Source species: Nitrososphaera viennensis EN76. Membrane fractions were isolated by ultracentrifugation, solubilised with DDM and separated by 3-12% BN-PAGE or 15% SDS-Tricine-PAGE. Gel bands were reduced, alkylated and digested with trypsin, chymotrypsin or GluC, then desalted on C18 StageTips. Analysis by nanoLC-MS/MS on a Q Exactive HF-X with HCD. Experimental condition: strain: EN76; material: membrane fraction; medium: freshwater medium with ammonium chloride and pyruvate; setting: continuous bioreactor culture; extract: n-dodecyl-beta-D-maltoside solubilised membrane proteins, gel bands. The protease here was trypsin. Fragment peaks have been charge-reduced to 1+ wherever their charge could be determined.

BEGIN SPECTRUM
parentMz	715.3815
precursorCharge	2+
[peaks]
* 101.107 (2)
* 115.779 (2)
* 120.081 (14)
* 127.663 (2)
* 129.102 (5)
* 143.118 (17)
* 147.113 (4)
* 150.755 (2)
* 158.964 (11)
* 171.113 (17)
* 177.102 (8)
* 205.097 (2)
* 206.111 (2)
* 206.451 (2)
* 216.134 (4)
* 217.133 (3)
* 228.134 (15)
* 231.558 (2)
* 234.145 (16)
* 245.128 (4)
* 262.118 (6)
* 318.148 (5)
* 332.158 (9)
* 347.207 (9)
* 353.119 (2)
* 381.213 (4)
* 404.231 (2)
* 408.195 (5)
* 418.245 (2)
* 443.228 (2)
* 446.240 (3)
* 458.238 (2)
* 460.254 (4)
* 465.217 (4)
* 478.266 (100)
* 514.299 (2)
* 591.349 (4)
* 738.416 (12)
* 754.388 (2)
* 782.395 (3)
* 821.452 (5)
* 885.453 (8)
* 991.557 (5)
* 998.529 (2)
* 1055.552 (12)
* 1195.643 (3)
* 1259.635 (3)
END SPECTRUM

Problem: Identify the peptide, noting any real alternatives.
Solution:
1) VAGFGLM(+15.99)FIPFSK, firm, 99%

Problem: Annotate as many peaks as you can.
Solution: 101.107 immonium K, 120.081 immonium F, 129.102 y1-H2O, 143.118 a2, 147.113 y1, 171.113 b2, 177.102 internal GF-CO, 205.097 internal GF, 216.134 y2-H2O, 217.133 internal PF-CO, 228.134 b3, 234.145 y2, 245.128 internal PF, 262.118 internal GFG, 318.148 internal GLM(+15.99), 332.158 internal PFS, 381.213 y3, 408.195 internal LM(+15.99)F, 443.228 y7^2+, 460.254 y4-H2O, 465.217 internal FGLM(+15.99), 478.266 y4, 591.349 y5, 738.416 y6, 821.452 y7-CH4SO, 885.453 y7, 991.557 y9-CH4SO, 998.529 y8, 1055.552 y9, 1195.643 y11-CH4SO